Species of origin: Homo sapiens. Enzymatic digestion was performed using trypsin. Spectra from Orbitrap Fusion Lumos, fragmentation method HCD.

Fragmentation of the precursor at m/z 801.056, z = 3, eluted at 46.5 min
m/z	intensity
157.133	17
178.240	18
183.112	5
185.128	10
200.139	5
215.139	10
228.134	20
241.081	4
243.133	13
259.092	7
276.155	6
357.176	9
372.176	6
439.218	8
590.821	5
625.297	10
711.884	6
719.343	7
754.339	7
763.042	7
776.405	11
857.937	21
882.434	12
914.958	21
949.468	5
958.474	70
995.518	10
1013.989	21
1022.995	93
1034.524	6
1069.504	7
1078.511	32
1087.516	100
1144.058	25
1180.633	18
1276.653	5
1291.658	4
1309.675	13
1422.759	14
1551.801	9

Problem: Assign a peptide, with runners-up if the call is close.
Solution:
#1 (+43.01)-ALEESNYELEGKIKEWYEK | 85%

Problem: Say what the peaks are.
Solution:
ion	m/z
y2	276.155
y3	439.218
y4	625.297
y5	754.339
y6	882.434
y7	995.518
y9	1180.633
y9++	590.821
y10	1309.675
y11	1422.759
y11++	711.884
y12	1551.801
y12++	776.405
y13++	857.937
y14++	914.958
y15++	958.474
y16++	1022.995
y17++	1087.516
y18++	1144.058
y18+++	763.042
b2	228.134
b3	357.176
y10-H2O	1291.658
y15-H2O++	949.468
y16-H2O++	1013.989
y17-H2O++	1078.511
a2	200.139
internal-LE-CO	215.139
internal-EE-H2O	241.081
internal-LE	243.133
internal-EE	259.092
internal-LEE	372.176